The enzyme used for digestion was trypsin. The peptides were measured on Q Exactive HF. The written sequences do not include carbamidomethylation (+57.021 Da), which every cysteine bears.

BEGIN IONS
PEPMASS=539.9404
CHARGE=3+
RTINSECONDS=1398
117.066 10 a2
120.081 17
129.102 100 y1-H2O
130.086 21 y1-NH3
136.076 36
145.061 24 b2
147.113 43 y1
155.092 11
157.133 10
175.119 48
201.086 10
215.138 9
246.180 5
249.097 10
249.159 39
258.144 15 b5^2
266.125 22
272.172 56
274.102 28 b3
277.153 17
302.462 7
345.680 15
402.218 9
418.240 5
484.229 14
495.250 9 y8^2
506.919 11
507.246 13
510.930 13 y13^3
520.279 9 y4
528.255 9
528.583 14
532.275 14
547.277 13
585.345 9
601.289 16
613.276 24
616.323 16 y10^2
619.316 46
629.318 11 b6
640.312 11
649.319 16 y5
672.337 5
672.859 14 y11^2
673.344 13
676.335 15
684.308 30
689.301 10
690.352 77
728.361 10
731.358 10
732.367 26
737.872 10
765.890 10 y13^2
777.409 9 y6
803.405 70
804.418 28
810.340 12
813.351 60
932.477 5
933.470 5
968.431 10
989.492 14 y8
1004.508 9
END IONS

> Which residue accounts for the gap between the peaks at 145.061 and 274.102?
The spacing comes out at 129.041. That corresponds to glutamate (E), residue mass 129.043.

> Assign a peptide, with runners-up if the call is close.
{"SGEIKNPDKEMLEK": "strong"}
Likely interfering peptide: HQAFEAEIASNKDR/3 at m/z 539.27, with y1 (175.119); b2 (266.125); y3 (418.240); b4 (484.229); y5 (619.316); b6 (684.308); y6 (690.352); b7 (813.351); y8 (932.477)